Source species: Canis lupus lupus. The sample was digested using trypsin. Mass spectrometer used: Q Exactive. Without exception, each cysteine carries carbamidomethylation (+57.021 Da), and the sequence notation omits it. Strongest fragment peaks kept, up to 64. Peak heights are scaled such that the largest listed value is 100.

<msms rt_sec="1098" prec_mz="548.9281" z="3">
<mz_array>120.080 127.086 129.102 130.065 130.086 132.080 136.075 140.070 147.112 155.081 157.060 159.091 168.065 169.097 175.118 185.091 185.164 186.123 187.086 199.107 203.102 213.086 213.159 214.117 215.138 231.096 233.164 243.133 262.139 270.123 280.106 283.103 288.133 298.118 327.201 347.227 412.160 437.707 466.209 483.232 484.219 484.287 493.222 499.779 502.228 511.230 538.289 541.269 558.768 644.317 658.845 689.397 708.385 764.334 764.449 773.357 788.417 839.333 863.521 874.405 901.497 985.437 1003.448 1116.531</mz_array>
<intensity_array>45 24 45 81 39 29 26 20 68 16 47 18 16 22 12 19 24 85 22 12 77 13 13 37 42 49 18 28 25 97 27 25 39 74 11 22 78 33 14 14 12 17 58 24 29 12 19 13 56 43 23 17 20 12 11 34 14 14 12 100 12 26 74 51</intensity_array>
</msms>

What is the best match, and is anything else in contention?
EWNVLETECHSLK (confidence 0.99)

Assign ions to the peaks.
y1-H2O+ = 129.10 | y1-NH3+ = 130.09 | y1+ = 147.11 | immonium W = 159.09 | int VL-CO = 185.16 | int NV-CO = 186.12 | int ET-CO = 203.10 | int ET-H2O = 213.09 | int VL = 213.16 | int NV = 214.12 | int LE-CO = 215.14 | int ET = 231.10 | int LE = 243.13 | a2+ = 288.13 | b2-H2O+ = 298.12 | int NVL = 327.20 | y3+ = 347.23 | b3-H2O+ = 412.16 | y7++ = 437.71 | y4+ = 484.29 | y8-H2O++ = 493.22 | y8++ = 502.23 | b4-H2O+ = 511.23 | y9++ = 558.77 | y5+ = 644.32 | y6+ = 773.36 | y7+ = 874.41 | y8-H2O+ = 985.44 | y8+ = 1003.45 | y9+ = 1116.53

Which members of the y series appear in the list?
y1, y3, y4, y5, y6, y7, y8 and y9.

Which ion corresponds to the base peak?
m/z 874.405 represents y7+, namely the last 7 residues (TECHSLK), charge 1+.

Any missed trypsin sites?
No missed cleavages.